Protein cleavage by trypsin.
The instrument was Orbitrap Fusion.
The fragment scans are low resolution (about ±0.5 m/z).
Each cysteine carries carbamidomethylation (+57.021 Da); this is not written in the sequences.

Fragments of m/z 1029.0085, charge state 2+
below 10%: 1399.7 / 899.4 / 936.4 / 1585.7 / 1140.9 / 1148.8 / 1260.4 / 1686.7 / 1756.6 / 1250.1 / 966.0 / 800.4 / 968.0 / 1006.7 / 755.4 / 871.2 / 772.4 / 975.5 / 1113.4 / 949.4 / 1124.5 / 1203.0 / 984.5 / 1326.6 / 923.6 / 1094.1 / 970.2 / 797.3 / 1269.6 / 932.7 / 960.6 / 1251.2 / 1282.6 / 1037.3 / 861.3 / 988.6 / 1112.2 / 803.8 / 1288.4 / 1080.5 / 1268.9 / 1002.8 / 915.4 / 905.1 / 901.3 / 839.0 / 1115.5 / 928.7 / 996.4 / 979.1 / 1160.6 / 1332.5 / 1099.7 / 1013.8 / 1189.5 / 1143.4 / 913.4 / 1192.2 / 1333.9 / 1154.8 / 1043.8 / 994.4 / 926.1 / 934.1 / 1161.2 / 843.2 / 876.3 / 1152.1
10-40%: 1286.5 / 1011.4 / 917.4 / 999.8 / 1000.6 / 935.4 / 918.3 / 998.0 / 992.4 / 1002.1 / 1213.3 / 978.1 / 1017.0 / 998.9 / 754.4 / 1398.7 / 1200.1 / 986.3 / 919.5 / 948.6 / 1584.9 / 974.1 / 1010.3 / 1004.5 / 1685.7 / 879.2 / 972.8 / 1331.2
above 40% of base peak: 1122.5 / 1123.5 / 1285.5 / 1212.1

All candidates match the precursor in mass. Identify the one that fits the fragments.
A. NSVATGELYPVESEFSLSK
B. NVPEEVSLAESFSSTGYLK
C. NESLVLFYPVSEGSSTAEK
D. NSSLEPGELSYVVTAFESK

A, that is, NSVATGELYPVESEFSLSK. Count of matched b and y ions: 14 for A, 2 for B, 4 for C and 2 for D.

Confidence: firm, 99%
Annotated peaks: 754.4 is b8-H2O, 772.4 is b8, 797.3 is y7, 879.2 is y16²⁺, 917.4 is b9-H2O, 918.3 is b9-H2O+i, 935.4 is b9, 936.4 is b9+i, 1004.5 is a10, 1113.4 is b11-H2O, 1122.5 is y10, 1123.5 is y10+i, 1285.5 is y11, 1286.5 is y11+i, 1398.7 is y12, 1399.7 is y12+i, 1685.7 is y15, 1686.7 is y15+i